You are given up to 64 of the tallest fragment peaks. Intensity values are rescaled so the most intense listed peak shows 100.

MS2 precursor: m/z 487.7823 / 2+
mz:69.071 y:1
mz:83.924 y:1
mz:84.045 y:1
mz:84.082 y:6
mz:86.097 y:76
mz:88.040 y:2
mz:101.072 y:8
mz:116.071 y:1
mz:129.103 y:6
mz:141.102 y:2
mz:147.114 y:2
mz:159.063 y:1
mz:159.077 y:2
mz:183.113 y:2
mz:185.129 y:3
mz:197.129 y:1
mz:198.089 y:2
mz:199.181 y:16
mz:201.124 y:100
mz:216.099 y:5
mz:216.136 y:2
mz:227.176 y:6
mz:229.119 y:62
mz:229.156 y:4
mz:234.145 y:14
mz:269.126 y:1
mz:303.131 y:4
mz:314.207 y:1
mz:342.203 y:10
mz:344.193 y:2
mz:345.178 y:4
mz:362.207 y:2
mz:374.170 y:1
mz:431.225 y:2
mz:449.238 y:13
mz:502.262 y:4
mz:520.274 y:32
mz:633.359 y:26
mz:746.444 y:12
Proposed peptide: DLLIASQSK
Conf.: 99%
Chemical formula: C42H75N11O15; Error: +5.8 ppm; Matched intensity: 96%; Bonds covered: 7 of 8; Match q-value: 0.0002; Protein: PH domain-containing protein DDB_G0275795 (DDB_G0275795, Q1ZXL0); Protein positions: 594-602; Neutral mass: 973.550 Da; Order not shown by the fragments: D1-L2
Fragment matches: 84.045 immonium Q-NH3; 84.082 immonium K-NH3; 86.097 immonium L/I; 88.040 a1; 101.072 immonium Q; 129.103 y1-H2O; 147.114 y1; 159.077 AS internal; 185.129 IA internal; 198.089 SQ-H2O internal; 199.181 LL-CO internal; 201.124 a2; 216.099 SQ internal; 216.136 y2-H2O; 227.176 LL internal; 229.119 b2; 234.145 y2; 303.131 SQS internal; 314.207 a3; 342.203 b3; 344.193 y3-H2O; 345.178 y3-NH3; 362.207 y3; 374.170 ASQS internal; 431.225 y4-H2O; 449.238 y4; 502.262 y5-H2O; 520.274 y5; 633.359 y6; 746.444 y7

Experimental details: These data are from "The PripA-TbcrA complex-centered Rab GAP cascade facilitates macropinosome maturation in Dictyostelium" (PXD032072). Sample source (organism): Dictyostelium discoideum. Proteins were cut into peptides with trypsin. Note that the data were acquired on Q Exactive with HCD fragmentation.